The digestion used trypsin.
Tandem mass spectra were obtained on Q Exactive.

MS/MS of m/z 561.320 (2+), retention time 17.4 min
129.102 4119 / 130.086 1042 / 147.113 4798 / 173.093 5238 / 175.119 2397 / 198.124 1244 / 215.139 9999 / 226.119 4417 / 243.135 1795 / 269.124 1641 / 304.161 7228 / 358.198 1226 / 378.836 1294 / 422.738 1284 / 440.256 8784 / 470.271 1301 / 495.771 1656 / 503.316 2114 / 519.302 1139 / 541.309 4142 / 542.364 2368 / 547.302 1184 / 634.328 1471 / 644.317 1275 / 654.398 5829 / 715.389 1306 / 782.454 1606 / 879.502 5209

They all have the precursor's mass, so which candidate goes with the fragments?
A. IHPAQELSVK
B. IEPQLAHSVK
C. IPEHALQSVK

B
Matched b and y ions stand at 2 for A, 8 for B and 2 for C.

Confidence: firm
Peak identities:
  129.102 y1-H2O
  130.086 y1-NH3
  147.113 y1
  198.124 internal-PQ-CO
  215.139 a2
  226.119 internal-PQ
  243.135 b2
  440.256 y8++
  470.271 y4
  495.771 y9-H2O++
  541.309 y5
  547.302 internal-PQLAH
  634.328 internal-PQLAHS
  654.398 y6
  782.454 y7
  879.502 y8